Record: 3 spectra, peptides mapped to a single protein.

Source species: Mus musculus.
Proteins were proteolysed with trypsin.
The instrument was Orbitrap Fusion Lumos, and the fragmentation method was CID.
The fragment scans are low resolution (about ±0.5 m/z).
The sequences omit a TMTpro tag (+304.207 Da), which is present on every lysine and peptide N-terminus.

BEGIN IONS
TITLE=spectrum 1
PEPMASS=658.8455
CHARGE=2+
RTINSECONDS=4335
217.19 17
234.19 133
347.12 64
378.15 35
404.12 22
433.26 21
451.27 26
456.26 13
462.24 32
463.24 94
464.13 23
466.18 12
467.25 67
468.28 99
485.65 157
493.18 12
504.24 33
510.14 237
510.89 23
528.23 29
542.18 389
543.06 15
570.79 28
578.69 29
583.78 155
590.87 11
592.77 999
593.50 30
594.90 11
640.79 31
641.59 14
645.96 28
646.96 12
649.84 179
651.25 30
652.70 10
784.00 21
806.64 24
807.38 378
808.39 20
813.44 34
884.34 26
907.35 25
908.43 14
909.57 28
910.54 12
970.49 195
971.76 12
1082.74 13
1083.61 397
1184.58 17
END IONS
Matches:
1. QAM[Oxidation]GVYITN 0.99
Labelled peaks:
y2+: 234.19
y3+: 347.12
b1+: 433.26
b2+: 504.24
y4+: 510.14
prec-H2O++: 649.84
b3+: 651.25
b5+: 807.38
b5+ 13C: 808.39
y7+: 813.44
y8+: 884.34
b6+: 970.49
b7+: 1083.61
b8+: 1184.58

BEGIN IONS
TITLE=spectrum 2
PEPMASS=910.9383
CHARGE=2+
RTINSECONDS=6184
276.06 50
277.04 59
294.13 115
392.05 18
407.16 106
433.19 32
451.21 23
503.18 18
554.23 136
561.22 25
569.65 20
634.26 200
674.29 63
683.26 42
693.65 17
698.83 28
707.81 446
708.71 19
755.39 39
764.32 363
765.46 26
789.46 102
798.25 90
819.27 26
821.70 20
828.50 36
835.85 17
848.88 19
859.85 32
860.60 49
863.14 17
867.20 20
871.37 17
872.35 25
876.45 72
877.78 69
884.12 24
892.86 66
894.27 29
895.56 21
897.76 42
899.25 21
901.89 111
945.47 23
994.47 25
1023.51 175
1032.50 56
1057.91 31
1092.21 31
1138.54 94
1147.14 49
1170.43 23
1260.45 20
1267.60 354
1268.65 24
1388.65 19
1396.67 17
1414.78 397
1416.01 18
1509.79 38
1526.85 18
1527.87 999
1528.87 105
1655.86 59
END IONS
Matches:
1. QQLDSFDEFIQM[Oxidation] 0.99
Labelled peaks:
y2-H2O+: 276.06
y2-NH3+: 277.04
y2+: 294.13
y3+: 407.16
b1+: 433.19
y4+: 554.23
b2+: 561.22
b3+: 674.29
y5+: 683.26
b4+: 789.46
y6+: 798.25
b5+: 876.45
prec-H2O++: 901.89
y7+: 945.47
b6+: 1023.51
y8+: 1032.50
b7+: 1138.54
b8+: 1267.60
b8+ 13C: 1268.65
b9-H2O+: 1396.67
b9+: 1414.78
b10-H2O+: 1509.79
b10+: 1527.87
b10+ 13C: 1528.87
b11+: 1655.86

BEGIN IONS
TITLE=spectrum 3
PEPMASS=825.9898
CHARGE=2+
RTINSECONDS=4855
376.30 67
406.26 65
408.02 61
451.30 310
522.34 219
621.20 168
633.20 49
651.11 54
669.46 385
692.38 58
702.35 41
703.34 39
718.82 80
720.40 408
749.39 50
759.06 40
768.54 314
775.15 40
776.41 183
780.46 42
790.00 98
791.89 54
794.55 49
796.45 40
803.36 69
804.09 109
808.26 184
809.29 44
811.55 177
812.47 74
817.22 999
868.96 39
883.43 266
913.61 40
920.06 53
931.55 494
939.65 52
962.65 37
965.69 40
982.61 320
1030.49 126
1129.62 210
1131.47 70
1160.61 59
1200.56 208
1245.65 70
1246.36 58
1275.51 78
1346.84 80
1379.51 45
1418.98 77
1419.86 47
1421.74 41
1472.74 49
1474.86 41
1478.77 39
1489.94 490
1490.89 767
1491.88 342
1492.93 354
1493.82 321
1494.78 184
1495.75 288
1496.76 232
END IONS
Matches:
1. TNTVYVFAK 0.99
Labelled peaks:
b1+: 406.26
y1+: 451.30
y2+: 522.34
b3+: 621.20
y3+: 669.46
a4+: 692.38
b4-H2O+: 702.35
b4+: 720.40
y4+: 768.54
prec-H2O++: 817.22
b5+: 883.43
y5-H2O+: 913.61
y5+: 931.55
b6+: 982.61
y6+: 1030.49
b7+: 1129.62
b8+: 1200.56
y8+: 1245.65

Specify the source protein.
DNA-directed RNA polymerase II subunit RPB2 (Polr2b, Q8CFI7).

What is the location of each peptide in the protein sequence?
QQLDSFDEFIQM (42-53), TNTVYVFAK (202-210), QAMGVYITN (731-739).

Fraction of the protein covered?
Coverage by residue: 30 of 1174 (3%).